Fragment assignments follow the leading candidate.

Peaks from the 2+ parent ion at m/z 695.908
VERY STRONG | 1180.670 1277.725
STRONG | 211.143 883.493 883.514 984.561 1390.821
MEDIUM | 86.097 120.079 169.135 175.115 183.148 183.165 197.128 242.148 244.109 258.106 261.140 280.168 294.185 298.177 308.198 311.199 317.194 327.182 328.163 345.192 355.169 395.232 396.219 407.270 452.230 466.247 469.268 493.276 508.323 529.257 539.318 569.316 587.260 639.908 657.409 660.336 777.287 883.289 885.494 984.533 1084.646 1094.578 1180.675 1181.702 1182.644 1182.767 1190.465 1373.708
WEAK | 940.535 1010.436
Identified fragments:
ion	m/z
y3 +AAR	317.194
y6 +QIV	657.409
y8 +PE	883.493
y9 +T	984.533
y11 +PV	1180.670
y12 +P	1277.725
b2 +LP	211.143
b3 +P	308.198
b4 +V	407.270
b5 +T	508.323
a2	183.148
int PV-CO	169.135
int PV	197.128
int PVT-H2O	280.168
int PPV	294.185
int PVT	298.177
int PPVT	395.232
immonium L/I	86.097
Best hit: LPPVTPEQIVAAR
Certainty: near certain
Modified residues: none; Calculated mass: 1389.7980 Da; Matched intensity: 51%; Bonds covered: 7 of 12; Neutral mass: 1389.801 Da; Stretches of unproven order: P6-E7, Q8-V10, A11-R13

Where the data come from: The sample analysed here came from Schistosoma haematobium. Sample conditions: run type: fraction series; strain: Egyptian strain; extract: OFFGEL fraction, trypsin digest; fraction: 11. Peptides were produced with trypsin as the protease. MS/MS acquired on TripleTOF 5600.